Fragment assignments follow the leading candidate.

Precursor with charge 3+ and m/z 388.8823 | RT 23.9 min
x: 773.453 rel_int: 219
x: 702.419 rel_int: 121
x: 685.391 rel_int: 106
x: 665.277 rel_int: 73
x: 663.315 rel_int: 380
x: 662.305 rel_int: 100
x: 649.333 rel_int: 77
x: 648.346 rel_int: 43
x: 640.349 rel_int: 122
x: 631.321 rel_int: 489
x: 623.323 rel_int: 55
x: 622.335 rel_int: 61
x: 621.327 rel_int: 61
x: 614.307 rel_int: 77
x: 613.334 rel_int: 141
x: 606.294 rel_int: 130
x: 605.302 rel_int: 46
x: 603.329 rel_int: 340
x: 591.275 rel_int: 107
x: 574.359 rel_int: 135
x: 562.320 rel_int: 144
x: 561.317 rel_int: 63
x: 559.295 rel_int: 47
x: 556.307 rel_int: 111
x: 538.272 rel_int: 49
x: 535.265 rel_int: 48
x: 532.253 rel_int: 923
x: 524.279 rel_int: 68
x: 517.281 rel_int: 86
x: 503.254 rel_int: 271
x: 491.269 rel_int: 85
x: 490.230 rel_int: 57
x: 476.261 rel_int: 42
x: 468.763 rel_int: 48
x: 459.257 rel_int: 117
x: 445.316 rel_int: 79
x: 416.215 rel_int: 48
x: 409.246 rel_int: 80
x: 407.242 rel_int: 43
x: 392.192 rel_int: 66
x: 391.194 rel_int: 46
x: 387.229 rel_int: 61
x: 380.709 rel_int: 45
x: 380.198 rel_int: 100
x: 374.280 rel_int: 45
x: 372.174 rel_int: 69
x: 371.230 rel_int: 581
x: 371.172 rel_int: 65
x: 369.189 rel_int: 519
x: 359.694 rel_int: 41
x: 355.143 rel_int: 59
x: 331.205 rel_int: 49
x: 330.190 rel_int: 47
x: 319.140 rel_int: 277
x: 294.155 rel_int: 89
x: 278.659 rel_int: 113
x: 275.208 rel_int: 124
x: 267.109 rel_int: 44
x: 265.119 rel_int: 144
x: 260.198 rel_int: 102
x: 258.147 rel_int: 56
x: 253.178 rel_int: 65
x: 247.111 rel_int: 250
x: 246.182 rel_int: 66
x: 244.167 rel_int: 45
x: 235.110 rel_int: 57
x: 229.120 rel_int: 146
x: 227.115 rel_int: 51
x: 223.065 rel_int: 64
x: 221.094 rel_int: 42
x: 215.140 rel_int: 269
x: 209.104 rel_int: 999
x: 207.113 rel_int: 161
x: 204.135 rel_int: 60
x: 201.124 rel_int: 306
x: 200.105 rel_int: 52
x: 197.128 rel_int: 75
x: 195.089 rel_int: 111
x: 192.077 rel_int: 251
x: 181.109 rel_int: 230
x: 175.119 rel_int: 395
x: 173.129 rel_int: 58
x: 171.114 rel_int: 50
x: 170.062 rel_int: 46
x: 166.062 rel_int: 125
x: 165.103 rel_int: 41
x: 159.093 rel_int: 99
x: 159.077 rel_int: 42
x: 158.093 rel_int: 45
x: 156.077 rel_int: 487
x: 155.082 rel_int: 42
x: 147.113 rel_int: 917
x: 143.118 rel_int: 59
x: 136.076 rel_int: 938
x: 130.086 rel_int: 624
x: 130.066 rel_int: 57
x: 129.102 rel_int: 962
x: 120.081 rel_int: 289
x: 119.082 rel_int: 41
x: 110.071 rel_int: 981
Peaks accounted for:
y1 +K: 147.113
y2 +K: 275.208
y3 +V: 374.280
y4 +A: 445.316
y5 +E: 574.359
y6 +Q: 702.419
y7 +A: 773.453
y7++: 387.229
y8++ +Y: 468.763
b2 +VE: 229.120
b5 +YAQ: 591.275
y1-H2O: 129.102
y1-NH3: 130.086
y6-NH3: 685.391
y9-H2O++: 524.279
a2: 201.124
Y immonium: 136.076
Candidate peptides:
1. VEYAQEAVKK, 0.99
Modifications: none | Chemical formula: C52H85N13O17 | Monoisotopic mass: 1163.6186 Da | Explained intensity: 28% | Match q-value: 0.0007 | Taxon: Danio rerio | Measured neutral mass: 1163.625 Da | Termini: one end was not made by the enzyme | Order not shown by the fragments: V1-E2

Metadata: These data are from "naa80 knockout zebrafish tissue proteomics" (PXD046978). This one is from Danio rerio. Sample details: material: gut; genotype: wild type. Proteolysis: trypsin. The instrument was Orbitrap Exploris 480, and the fragmentation method was HCD.